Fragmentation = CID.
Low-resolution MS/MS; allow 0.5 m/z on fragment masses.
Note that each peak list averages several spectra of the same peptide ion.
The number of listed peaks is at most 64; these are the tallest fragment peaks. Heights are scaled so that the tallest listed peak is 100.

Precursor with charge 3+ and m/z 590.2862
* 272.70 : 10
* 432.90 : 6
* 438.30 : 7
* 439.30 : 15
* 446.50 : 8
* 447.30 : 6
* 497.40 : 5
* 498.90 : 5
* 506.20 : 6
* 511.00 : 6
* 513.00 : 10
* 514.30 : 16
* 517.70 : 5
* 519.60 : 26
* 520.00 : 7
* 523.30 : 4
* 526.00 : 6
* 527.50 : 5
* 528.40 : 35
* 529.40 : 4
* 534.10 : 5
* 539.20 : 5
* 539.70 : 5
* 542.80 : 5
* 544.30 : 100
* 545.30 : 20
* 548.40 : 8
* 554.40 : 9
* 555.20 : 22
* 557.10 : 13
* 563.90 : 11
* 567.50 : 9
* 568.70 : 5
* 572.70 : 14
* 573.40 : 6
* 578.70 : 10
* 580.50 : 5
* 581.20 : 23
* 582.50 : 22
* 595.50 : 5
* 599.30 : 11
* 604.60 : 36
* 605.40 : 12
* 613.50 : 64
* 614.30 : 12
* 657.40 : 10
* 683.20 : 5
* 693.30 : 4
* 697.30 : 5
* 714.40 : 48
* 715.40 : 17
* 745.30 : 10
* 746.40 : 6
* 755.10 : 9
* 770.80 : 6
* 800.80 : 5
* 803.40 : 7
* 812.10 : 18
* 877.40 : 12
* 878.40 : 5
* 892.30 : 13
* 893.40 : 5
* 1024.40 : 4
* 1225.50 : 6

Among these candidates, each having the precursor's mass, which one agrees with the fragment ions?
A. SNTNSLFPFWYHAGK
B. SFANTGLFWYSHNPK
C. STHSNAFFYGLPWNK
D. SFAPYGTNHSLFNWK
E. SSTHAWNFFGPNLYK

Candidate C, STHSNAFFYGLPWNK. Matching the b and y ions to the spectrum gives 1 for A, 6 for B, 19 for C, 4 for D and 3 for E.

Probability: 99%
Fragment annotation:
544.30	y4
272.70	y4 2+
657.40	y5
714.40	y6
877.40	y7
439.30	y7 2+
1024.40	y8
513.00	y8 2+
745.30	b7
892.30	b8
446.50	b8 2+
528.40	b9 2+
557.10	b10 2+
1225.50	b11
613.50	b11 2+
755.10	b13 2+
812.10	b14 2+
697.30	y6-NH3
581.20	b6-NH3
604.60	b11-H2O 2+
519.60	b9-H2O 2+ or b9-NH3 2+
545.30	y4 isotope
715.40	y6 isotope
746.40	b7 isotope
878.40	y7 isotope
893.40	b8 isotope